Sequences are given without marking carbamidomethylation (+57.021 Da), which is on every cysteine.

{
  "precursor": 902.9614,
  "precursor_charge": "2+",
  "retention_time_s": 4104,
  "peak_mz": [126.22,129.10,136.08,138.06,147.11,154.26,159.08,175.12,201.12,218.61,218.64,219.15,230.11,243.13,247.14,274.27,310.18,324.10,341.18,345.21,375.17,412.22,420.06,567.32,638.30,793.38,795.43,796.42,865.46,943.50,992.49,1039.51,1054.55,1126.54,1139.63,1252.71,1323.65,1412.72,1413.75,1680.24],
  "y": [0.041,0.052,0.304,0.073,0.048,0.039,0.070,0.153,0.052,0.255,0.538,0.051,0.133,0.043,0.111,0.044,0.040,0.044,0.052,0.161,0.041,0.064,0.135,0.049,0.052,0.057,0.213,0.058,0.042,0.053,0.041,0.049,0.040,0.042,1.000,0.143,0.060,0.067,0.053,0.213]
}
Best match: TGAYCIPVLEQIDPTK (99%)
Cleavages seen: 7 of 15
Organism: Drosophila melanogaster
Fragment assignments:
| m/z | ion |
|---|---|
| 129.10 | y1-H2O |
| 136.08 | Imm-Y |
| 147.11 | y1 |
| 159.08 | b2 |
| 230.11 | b3 |
| 243.13 | internal LE |
| 324.10 | internal YC |
| 345.21 | y3 |
| 375.17 | b4-H2O |
| 567.32 | internal PVLEQ |
| 943.50 | y8 |
| 1139.63 | y10 |
| 1252.71 | y11 |

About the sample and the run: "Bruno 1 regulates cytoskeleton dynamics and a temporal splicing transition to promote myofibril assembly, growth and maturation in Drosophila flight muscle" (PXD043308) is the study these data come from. The sample was sourced from Drosophila melanogaster. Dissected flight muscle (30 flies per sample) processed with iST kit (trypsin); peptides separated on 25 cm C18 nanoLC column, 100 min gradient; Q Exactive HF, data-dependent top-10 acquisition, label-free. Experimental condition: material: flight muscle. The protein sample was treated with trypsin for digestion. Which instrument and fragmentation? Q Exactive HF and HCD.